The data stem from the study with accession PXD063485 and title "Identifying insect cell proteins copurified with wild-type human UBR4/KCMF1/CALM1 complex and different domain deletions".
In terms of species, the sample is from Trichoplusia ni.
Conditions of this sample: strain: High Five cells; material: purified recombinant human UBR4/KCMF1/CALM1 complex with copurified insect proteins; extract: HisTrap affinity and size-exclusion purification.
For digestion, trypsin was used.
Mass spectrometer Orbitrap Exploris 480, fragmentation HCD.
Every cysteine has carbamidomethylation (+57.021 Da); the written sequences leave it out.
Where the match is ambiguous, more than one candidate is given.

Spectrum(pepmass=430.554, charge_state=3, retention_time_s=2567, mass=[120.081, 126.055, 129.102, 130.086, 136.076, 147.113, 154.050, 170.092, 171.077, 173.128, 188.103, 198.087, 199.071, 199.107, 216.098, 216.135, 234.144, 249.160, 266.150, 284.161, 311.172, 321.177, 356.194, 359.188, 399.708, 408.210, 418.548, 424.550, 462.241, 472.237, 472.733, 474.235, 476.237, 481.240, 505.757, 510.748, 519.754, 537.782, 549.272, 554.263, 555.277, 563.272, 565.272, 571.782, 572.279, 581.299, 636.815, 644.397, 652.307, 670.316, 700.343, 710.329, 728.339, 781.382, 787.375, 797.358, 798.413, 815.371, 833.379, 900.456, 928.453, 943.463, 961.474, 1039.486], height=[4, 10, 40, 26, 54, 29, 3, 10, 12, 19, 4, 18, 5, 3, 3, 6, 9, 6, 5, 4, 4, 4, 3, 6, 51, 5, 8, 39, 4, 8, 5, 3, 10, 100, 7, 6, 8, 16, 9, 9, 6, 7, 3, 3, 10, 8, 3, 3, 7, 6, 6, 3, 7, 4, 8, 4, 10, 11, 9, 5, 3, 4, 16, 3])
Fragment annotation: 147.113: y1 +K | 234.144: y2 +S | 321.177: y3 +S | 408.210: y4 +S | 555.277: y5 +F | 356.194: y6(2+) +R | 798.413: y7 +S | 399.708: y7(2+) | 961.474: y8 +Y | 481.240: y8(2+) | 537.782: y9(2+) +I | 581.299: y10(2+) +S | 216.098: b2 +QS | 572.279: b10(2+) | 129.102: y1-18 | 130.086: y1-17 | 216.135: y2-18 | 781.382: y7-17 | 943.463: y8-18 | 472.237: y8-18(2+) | 472.733: y8-17(2+) | 198.087: b2-18 | 199.071: b2-17 | 311.172: b3-18 | 474.235: b4-18 | 359.188: b6-18(2+) | 476.237: b8-18(2+) | 1039.486: b9-17 | 519.754: b9-18(2+) | 563.272: b10-18(2+) | 188.103: a2 | 424.550: precursor-18(3+) | 120.081: F immonium | 136.076: Y immonium
Candidate sequences:
  QSIYSRFSSSK: confident
Molecular formula: C56H88N16O19
Matched intensity: 73%
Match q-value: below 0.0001
Species: Trichoplusia ni